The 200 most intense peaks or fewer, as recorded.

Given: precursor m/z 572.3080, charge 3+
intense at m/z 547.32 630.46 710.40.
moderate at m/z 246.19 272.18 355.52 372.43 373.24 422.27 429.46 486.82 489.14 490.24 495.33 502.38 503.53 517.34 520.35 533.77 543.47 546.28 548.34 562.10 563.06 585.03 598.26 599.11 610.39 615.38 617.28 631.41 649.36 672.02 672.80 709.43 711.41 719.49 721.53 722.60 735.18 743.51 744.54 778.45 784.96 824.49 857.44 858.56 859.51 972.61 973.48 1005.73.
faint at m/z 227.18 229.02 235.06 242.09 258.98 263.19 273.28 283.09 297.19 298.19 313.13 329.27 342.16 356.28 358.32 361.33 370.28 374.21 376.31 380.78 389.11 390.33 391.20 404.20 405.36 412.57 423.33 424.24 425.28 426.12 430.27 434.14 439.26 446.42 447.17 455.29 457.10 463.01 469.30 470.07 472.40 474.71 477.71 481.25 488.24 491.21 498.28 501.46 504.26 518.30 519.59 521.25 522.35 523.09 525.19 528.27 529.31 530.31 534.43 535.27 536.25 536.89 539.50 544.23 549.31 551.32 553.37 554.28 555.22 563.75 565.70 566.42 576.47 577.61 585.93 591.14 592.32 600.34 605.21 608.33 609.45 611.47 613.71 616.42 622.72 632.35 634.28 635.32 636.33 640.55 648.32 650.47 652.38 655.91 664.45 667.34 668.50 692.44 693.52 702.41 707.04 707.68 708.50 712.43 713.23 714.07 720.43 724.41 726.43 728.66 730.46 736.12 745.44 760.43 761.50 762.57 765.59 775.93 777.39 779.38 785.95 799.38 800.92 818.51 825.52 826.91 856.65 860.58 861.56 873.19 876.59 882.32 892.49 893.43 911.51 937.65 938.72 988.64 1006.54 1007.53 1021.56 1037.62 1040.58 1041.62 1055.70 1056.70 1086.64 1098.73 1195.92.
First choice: KIAGFLLDFYGN(+0.98)EVK (strong)
Chemical formula: C82H123N17O23
Intensity explained: 42%
Backbone bonds with an ion: 9 of 14
Measured neutral mass: 1713.902 Da
Stretches of unproven order: K1-G4, N12-E13, V14-K15
Fragment assignments: 246.19 y2, 370.28 b4, 429.46 y7²⁺, 486.82 y8²⁺, 490.24 y4, 491.21 y4 13C, 503.53 b9²⁺, 517.34 b5, 518.30 b5 13C, 547.32 y5, 548.34 y5 13C, 585.03 b10²⁺, 630.46 b6, 631.41 b6 13C, 710.40 y6, 711.41 y6 13C, 743.51 b7, 744.54 b7 13C, 784.96 b14²⁺ or y14-H2O²⁺, 857.44 y7, 858.56 b8, 859.51 b8 13C, 972.61 y8, 973.48 y8 13C, 1005.73 b9, 1006.54 b9 13C

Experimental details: Sample: Cutibacterium granulosum DSM 20700. enzyme=trypsin. The peptide ions were fragmented by CID; the mass spectrometer was Orbitrap Fusion Lumos. MS2 resolution: low (0.5 m/z tolerance).